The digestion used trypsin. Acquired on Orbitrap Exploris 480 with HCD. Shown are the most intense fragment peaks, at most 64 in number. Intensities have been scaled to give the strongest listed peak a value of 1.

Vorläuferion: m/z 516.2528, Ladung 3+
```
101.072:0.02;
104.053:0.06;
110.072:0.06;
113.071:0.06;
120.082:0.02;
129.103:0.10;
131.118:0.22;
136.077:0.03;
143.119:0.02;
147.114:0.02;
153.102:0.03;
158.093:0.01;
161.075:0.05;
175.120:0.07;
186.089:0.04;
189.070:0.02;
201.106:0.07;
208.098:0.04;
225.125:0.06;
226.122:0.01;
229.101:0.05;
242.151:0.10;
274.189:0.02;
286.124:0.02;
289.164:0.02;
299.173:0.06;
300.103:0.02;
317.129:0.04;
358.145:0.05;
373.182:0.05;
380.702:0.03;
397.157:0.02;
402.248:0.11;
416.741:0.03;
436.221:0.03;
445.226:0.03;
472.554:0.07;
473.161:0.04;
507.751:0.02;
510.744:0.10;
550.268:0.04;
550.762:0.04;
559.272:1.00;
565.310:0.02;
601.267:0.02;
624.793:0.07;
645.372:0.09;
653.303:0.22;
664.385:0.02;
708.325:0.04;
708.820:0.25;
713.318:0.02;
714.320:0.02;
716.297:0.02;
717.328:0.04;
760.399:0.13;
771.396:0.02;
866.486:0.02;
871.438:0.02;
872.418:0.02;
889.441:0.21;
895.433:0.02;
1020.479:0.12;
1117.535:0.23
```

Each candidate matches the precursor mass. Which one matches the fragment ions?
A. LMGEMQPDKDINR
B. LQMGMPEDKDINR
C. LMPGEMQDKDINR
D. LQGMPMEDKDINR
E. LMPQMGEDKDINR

It is D, LQGMPMEDKDINR. Matched b and y ions per candidate: 7 for A, 13 for B, 7 for C, 17 for D and 9 for E.

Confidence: secure
Fragment assignments:
- 101.072: imm(Q)
- 104.053: imm(M)
- 158.093: y1-17
- 161.075: internal-GM-28
- 175.120: y1
- 186.089: internal-QG
- 189.070: internal-GM
- 201.106: internal-MP-28
- 225.125: b2-17
- 229.101: internal-MP
- 242.151: b2
- 286.124: internal-GMP
- 289.164: y2
- 299.173: b3
- 317.129: internal-QGM
- 358.145: internal-PME
- 380.702: y6^2+
- 402.248: y3
- 436.221: y7-18^2+
- 445.226: y7^2+
- 510.744: y8^2+
- 550.268: y9-18^2+
- 550.762: y9-17^2+
- 559.272: y9^2+
- 601.267: internal-PMEDK
- 624.793: y10^2+
- 645.372: y5
- 653.303: y11^2+
- 708.325: y12-18^2+
- 708.820: y12-17^2+
- 716.297: internal-PMEDKD
- 717.328: y12^2+
- 760.399: y6
- 871.438: y7-18
- 872.418: y7-17
- 889.441: y7
- 1020.479: y8
- 1117.535: y9